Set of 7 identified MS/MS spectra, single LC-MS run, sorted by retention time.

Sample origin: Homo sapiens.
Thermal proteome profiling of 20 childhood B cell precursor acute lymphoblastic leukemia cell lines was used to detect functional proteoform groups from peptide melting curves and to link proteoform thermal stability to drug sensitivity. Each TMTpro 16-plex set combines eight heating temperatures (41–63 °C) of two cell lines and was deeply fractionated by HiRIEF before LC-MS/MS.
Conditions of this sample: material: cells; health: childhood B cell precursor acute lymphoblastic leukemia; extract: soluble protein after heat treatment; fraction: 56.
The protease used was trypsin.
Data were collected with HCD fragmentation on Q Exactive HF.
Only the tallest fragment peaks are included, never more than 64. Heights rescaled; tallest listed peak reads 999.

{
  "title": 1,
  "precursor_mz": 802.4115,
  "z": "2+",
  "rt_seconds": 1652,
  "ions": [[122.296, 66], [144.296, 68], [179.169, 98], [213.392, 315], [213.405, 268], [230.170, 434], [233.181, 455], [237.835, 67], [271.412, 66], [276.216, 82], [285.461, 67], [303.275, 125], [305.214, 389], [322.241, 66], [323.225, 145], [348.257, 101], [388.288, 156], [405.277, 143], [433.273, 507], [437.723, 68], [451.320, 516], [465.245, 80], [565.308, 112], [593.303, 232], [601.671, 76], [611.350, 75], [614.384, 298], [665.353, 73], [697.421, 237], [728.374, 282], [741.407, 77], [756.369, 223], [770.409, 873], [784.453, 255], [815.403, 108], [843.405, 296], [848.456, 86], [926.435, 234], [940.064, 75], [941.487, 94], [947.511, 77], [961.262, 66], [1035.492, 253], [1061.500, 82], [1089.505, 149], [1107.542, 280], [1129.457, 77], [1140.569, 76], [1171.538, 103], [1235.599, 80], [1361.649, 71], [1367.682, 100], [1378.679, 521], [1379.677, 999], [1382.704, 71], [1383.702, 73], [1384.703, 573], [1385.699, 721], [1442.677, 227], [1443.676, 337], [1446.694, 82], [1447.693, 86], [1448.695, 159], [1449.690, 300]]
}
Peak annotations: y1 at 451.320, y2 at 614.384, y4 at 848.456, y6 at 1171.538, b1 at 433.273, b2 at 593.303, b3 at 756.369, b4 at 843.405, y3-CH4SO at 697.421, y4-CH4SO at 784.453, y5-CH4SO at 947.511, y6-CH4SO at 1107.542, b5-CH4SO at 926.435, b6-CH4SO at 1089.505, a1 at 405.277, a2 at 565.308, a3 at 728.374, a4 at 815.403, precursor-CH4SO^2 at 770.409, tag ion at 305.214
Possible identities:
#1 [TMTpro]-QC[Carbamidomethyl]YSM[Oxidation]YK[TMTpro] | 99%
Chemical formula: C58[13C]14H112N12[15N]4O20S2 | Share of listed intensity explained: 40% | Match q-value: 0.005 | Taxon: Homo sapiens

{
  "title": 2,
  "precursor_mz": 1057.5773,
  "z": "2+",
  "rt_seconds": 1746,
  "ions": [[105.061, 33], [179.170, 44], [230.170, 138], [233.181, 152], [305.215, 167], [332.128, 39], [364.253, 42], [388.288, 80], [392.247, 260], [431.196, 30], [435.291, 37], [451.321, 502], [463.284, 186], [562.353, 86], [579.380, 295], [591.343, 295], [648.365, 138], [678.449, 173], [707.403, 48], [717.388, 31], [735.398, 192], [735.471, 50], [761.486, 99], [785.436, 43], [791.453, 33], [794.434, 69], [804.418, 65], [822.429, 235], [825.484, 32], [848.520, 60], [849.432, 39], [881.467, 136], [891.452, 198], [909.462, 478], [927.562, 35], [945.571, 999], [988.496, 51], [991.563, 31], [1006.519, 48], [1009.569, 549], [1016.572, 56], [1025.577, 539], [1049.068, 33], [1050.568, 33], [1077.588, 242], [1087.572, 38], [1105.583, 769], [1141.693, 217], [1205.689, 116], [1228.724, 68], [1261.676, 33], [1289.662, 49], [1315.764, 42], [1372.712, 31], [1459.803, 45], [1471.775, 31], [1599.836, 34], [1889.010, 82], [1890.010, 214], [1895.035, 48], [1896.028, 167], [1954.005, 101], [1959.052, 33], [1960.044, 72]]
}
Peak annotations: y1 at 451.321, y2 at 579.380, y3 at 678.449, y4 at 825.484, y6 at 1009.569, y8 at 1205.689, b1 at 392.247, b2 at 463.284, b3 at 591.343, b4 at 648.365, b5 at 735.398, b6 at 822.429, b7 at 909.462, b8 at 1006.519, b9 at 1105.583, b11 at 1289.662, y2-NH3 at 562.353, y4-CH4SO at 761.486, y5-CH4SO at 848.520, y6-CH4SO at 945.571, y6-H2O at 991.563, y8-CH4SO at 1141.693, y9-CH4SO at 1228.724, y10-CH4SO at 1315.764, y12-CH4SO at 1459.803, b5-H2O at 717.388, b6-H2O at 804.418, b7-H2O at 891.452, b8-H2O at 988.496, b9-H2O at 1087.572, b12-CH4SO at 1372.712, b13-CH4SO at 1471.775, b14-CH4SO at 1599.836, a1 at 364.253, a2 at 435.291, a5 at 707.403, a6 at 794.434, a7 at 881.467, a9 at 1077.588, a11 at 1261.676, precursor-CH4SO^2 at 1025.577, precursor-NH3^2 at 1049.068, PSM[Oxidation] internal at 332.128, VPSM[Oxidation] internal at 431.196, tag ion at 305.215
Possible identities:
#1 [TMTpro]-SAQGSSSPVPSM[Oxidation]VQK[TMTpro] | 99%
Chemical formula: C77[13C]14H154N20[15N]4O30S | Share of listed intensity explained: 84% | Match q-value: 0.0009 | Taxon: Homo sapiens

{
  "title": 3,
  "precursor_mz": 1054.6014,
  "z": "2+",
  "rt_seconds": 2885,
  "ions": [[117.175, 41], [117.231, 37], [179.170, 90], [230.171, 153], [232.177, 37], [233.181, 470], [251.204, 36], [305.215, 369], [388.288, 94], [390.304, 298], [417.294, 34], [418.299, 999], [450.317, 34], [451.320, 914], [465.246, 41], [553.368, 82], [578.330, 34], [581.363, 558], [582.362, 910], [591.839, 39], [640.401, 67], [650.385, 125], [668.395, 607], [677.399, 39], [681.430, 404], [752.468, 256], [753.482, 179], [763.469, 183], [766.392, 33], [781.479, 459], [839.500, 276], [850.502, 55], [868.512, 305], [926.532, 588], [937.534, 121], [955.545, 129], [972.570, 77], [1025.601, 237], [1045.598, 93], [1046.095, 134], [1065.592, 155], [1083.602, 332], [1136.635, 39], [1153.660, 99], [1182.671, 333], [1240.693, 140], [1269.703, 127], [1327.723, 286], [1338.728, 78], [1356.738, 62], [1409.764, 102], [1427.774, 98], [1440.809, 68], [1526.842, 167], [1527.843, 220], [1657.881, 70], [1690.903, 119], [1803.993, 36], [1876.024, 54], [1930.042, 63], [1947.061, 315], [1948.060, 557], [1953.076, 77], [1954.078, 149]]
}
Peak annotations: y1 at 451.320, y2 at 582.362, y3 at 681.430, y4 at 752.468, y5 at 839.500, y6 at 926.532, y7 at 1025.601, y8 at 1153.660, y9 at 1240.693, y10 at 1327.723, y11 at 1440.809, y12 at 1527.843, y13 at 1690.903, b1 at 418.299, b2 at 581.363, b3 at 668.395, b4 at 781.479, b5 at 868.512, b6 at 955.545, b7 at 1083.602, b8 at 1182.671, b9 at 1269.703, b10 at 1356.738, b11 at 1427.774, b12 at 1526.842, b13 at 1657.881, y8-NH3 at 1136.635, b3-H2O at 650.385, b4-H2O at 763.469, b5-H2O at 850.502, b6-H2O at 937.534, b7-H2O at 1065.592, b10-H2O at 1338.728, b11-H2O at 1409.764, a1 at 390.304, a2 at 553.368, a3 at 640.401, a4 at 753.482, precursor-H2O^2 at 1045.598, precursor-NH3^2 at 1046.095, tag ion at 305.215
Possible identities:
#1 [TMTpro]-LYSISSQVSSAVMK[TMTpro] | 99%
Chemical formula: C81[13C]14H160N18[15N]4O28S | Share of listed intensity explained: 81% | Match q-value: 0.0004 | Taxon: Homo sapiens

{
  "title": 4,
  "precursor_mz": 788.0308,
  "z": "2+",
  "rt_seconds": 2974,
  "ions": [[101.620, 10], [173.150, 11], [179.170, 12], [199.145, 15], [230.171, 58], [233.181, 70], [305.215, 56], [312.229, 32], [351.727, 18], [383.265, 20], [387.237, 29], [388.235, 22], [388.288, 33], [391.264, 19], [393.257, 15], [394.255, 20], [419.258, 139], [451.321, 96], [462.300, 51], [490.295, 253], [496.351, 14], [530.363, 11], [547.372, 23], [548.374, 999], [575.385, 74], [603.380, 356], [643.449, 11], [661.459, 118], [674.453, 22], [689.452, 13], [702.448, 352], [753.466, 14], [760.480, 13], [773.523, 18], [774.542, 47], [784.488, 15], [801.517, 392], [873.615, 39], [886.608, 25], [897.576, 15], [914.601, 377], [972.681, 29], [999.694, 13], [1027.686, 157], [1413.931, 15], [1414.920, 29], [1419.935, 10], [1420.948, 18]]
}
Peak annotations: y1 at 451.321, y2 at 548.374, y3 at 661.459, y4 at 774.542, y5 at 873.615, y6 at 972.681, b1 at 419.258, b2 at 490.295, b3 at 603.380, b4 at 702.448, b5 at 801.517, b6 at 914.601, b7 at 1027.686, y2-H2O at 530.363, y3-H2O at 643.449, b5-NH3 at 784.488, b6-NH3 at 897.576, a1 at 391.264, a2 at 462.300, a3 at 575.385, a4 at 674.453, a5 at 773.523, a6 at 886.608, a7 at 999.694, VV internal at 199.145, IVV internal at 312.229, AIVV internal at 383.265, tag ion at 305.215
Possible identities:
#1 [TMTpro]-NAIVVLIPK[TMTpro] | 99%
Chemical formula: C62[13C]14H133N13[15N]4O17 | Share of listed intensity explained: 89% | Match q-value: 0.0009 | Taxon: Homo sapiens

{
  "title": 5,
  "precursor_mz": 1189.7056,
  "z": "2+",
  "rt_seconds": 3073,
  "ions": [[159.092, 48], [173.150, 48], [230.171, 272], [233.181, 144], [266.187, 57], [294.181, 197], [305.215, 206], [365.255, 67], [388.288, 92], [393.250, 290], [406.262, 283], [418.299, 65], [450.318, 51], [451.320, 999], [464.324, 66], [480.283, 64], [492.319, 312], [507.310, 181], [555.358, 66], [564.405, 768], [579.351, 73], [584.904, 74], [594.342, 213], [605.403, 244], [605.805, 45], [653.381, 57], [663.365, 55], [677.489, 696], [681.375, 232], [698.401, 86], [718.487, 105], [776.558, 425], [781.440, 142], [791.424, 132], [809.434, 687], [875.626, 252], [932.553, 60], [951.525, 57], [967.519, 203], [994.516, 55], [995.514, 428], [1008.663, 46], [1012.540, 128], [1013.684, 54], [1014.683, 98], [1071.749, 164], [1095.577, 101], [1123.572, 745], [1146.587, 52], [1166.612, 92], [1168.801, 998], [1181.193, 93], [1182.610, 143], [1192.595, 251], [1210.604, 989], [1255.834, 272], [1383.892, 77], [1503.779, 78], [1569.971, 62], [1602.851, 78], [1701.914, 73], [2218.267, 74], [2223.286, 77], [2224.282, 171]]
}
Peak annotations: y1 at 451.320, y2 at 564.405, y3 at 677.489, y4 at 776.558, y5 at 875.626, y7 at 1071.749, y8 at 1168.801, y8^2 at 584.904, y9 at 1255.834, y10 at 1383.892, y11 at 1569.971, b1 at 406.262, b2 at 507.310, b3 at 594.342, b4 at 681.375, b5 at 809.434, b6 at 995.514, b7 at 1123.572, b8 at 1210.604, b11 at 1503.779, b12 at 1602.851, b13 at 1701.914, b4-H2O at 663.365, b5-H2O at 791.424, b8-H2O at 1192.595, a4 at 653.381, a5 at 781.440, a6 at 967.519, a7 at 1095.577, a8 at 1182.610, precursor-NH3^2 at 1181.193, PPV internal at 294.181, PPVV internal at 393.250, PPVVV internal at 492.319, PPVVVI internal at 605.403, W immonium at 159.092, tag ion at 305.215
Possible identities:
#1 [TMTpro]-TTSSQWQSPPVVVILK[TMTpro] | 99%
Chemical formula: C97[13C]14H182N22[15N]4O30 | Share of listed intensity explained: 83% | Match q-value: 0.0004 | Taxon: Homo sapiens

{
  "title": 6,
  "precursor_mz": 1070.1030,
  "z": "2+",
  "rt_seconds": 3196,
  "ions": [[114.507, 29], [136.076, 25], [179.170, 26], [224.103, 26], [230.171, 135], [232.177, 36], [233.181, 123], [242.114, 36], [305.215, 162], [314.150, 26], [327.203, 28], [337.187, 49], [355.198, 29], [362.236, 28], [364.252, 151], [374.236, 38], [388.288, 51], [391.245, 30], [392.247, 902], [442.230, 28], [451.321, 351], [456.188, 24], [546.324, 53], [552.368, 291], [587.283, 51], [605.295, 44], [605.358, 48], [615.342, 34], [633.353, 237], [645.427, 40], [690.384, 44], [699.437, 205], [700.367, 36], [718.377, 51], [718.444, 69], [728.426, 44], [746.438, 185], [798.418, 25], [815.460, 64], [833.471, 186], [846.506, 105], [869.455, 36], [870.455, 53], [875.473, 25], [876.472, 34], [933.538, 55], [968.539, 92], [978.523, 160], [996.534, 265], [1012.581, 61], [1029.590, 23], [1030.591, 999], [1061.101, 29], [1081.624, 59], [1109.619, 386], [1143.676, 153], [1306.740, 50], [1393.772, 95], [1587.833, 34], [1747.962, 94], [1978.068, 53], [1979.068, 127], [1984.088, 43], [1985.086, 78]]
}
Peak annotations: y1 at 451.321, y2 at 552.368, y3 at 699.437, y4 at 846.506, y5 at 933.538, y6 at 1030.591, y7 at 1143.676, y8 at 1306.740, y9 at 1393.772, y13 at 1747.962, b1 at 392.247, b3 at 546.324, b4 at 633.353, b5 at 746.438, b6 at 833.471, b7 at 996.534, b8 at 1109.619, b12 at 1587.833, y6-H2O at 1012.581, b4-H2O at 615.342, b5-H2O at 728.426, b6-H2O at 815.460, b7-H2O at 978.523, a1 at 364.252, a4 at 605.358, a5 at 718.444, a7 at 968.539, a8 at 1081.624, precursor-H2O^2 at 1061.101, PGS-H2O internal at 224.103, PGS internal at 242.114, PGSI internal at 355.198, PGSIS internal at 442.230, PGSISY internal at 605.295, Y immonium at 136.076, tag ion at 305.215
Possible identities:
#1 [TMTpro]-SPGSISYLPSFFTK[TMTpro] | 99%
Chemical formula: C89[13C]14H157N17[15N]4O27 | Share of listed intensity explained: 81% | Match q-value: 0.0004 | Taxon: Homo sapiens

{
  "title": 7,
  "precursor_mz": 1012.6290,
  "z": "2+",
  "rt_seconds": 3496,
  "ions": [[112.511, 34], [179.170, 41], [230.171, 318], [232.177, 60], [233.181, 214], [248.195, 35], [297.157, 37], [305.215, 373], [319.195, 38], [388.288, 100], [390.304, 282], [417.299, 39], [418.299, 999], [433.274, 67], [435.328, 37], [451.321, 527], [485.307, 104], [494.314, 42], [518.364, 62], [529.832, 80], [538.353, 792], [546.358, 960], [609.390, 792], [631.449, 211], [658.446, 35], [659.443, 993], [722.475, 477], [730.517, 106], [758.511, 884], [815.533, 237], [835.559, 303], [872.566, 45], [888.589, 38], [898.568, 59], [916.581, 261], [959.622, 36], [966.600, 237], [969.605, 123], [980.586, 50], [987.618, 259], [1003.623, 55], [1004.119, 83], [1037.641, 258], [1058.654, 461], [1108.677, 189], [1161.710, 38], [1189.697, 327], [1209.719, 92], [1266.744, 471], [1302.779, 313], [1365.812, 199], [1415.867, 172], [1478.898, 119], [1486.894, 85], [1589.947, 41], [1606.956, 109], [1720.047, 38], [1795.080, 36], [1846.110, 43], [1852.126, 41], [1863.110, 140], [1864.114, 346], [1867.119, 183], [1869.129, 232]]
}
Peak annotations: y1 at 451.321, y2 at 538.353, y3 at 609.390, y4 at 722.475, y5 at 835.559, y6 at 966.600, y7 at 1037.641, y8 at 1108.677, y9 at 1209.719, y10 at 1266.744, y11 at 1365.812, y12 at 1478.898, y13 at 1606.956, b1 at 418.299, b2 at 546.358, b3 at 659.443, b4 at 758.511, b5 at 815.533, b6 at 916.581, b7 at 987.618, b8 at 1058.654, b9 at 1189.697, b10 at 1302.779, b11 at 1415.867, b12 at 1486.894, b6-H2O at 898.568, b7-H2O at 969.605, a1 at 390.304, a2 at 518.364, a3 at 631.449, a4 at 730.517, a6 at 888.589, a7 at 959.622, precursor-H2O^2 at 1003.623, precursor-NH3^2 at 1004.119, tag ion at 305.215
Possible identities:
#1 [TMTpro]-LQLVGTAAMLLASK[TMTpro] | 99%
Chemical formula: C79[13C]14H164N18[15N]4O24S | Share of listed intensity explained: 83% | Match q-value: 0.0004